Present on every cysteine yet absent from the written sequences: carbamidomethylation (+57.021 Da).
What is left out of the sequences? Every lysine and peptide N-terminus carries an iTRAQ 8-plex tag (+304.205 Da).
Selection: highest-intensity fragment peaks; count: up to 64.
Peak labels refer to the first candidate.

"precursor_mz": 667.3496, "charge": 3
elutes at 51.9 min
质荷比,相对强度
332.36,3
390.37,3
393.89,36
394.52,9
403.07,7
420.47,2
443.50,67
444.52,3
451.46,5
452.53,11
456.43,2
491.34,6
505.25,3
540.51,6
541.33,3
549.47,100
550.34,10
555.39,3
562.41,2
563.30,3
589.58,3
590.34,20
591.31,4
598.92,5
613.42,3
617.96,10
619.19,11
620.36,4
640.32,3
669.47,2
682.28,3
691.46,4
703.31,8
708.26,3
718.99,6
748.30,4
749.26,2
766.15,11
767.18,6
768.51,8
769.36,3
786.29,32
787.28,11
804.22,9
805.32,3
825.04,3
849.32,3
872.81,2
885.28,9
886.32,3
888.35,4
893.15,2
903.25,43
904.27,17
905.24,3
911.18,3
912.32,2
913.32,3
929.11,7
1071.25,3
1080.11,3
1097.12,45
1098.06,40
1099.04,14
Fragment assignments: 549.47 is y9^2 | 590.34 is b3 or y10-17^2 | 617.96 is b9^2 | 619.19 is y5 | 620.36 is y5 isotope | 703.31 is b4 | 766.15 is y6 | 767.18 is y6 isotope | 786.29 is b5-18 | 804.22 is b5 | 805.32 is b5 isotope | 885.28 is b6-18 | 903.25 is b6 | 904.27 is b6 isotope | 929.11 is y7 | 1097.12 is y9 | 1098.06 is y9 isotope
Interpretation: N(+0.98)AVITVPAYFNDSQR, probability 0.98
Monoisotopic mass: 1999.0318 Da
Mass error: -2.4 ppm
Matched intensity: 56%
Bond coverage: 6 of 14
Observed mass: 1999.027 Da
Residues the ladder does not order: N1-I4, P7-A8, N11-R15

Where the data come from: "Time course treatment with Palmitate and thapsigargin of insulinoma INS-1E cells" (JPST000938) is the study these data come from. The origin of the sample is Rattus rattus. Conditions of this sample: material: INS-1E insulinoma cells; strain: INS-1E. The proteins had been digested by trypsin. Tandem mass spectra were obtained on LTQ Orbitrap Velos by means of CID fragmentation. Low-resolution MS/MS; allow 0.5 m/z on fragment masses.